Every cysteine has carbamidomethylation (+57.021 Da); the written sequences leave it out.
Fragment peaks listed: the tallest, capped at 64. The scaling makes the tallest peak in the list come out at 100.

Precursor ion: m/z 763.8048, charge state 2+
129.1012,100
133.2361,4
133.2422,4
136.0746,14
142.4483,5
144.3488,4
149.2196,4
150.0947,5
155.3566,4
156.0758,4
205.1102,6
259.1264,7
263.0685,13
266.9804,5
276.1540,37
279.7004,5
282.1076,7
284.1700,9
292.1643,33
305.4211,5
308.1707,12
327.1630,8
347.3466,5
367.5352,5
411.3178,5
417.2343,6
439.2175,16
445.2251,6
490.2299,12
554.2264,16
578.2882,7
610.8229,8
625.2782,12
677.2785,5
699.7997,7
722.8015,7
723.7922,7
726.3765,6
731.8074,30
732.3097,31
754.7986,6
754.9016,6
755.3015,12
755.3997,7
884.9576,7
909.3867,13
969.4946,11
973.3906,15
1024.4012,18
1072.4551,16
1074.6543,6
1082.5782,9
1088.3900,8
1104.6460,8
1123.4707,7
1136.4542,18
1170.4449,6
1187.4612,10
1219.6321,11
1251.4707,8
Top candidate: M[+15.9949]DKYSNM[+15.9949]GEYKE, probability 99%
Modified residues: oxidation on M1 and oxidation on M7 | Elemental formula: C63H95N15O25S2 | Calculated mass: 1525.6065 Da | Precursor error: -7.5 ppm | Bond coverage: 7 of 11 | Neutral mass: 1525.595 Da | Stretches of unproven order: M1-D2, S5-N6, G8-E9, K11-E12
What each peak is: immonium Y 136.0746, y2-NH3+ 259.1264, b2+ 263.0685, y2+ 276.1540, b3-CH4SO+ 327.1630, y3+ 439.2175, b4-CH4SO+ 490.2299, b4+ 554.2264, y5+ 625.2782, precursor-CH4SO++ 731.8074, precursor-CH4SO++ M+1 732.3097, precursor-H2O++ 754.7986, b6+ 755.3015, y8-CH4SO+ 909.3867, y8+ 973.3906, b9-CH4SO+ 1024.4012, y9-CH4SO+ 1072.4551, b9+ 1088.3900, y9+ 1136.4542, b10-CH4SO+ 1187.4612, b10+ 1251.4707
Likely co-fragmented peptide: IGHHIDKAEIEHK, 2+, precursor 763.90. Ions: y2+ 284.1700, b3+ 308.1707, y6+ 726.3765, y8+ 969.4946, y9+ 1082.5782, y10+ 1219.6321

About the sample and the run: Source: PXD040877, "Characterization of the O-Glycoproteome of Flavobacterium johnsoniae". Sample from Flavobacterium johnsoniae UW101. The sample was digested using trypsin. Source instrument: Orbitrap Fusion Lumos.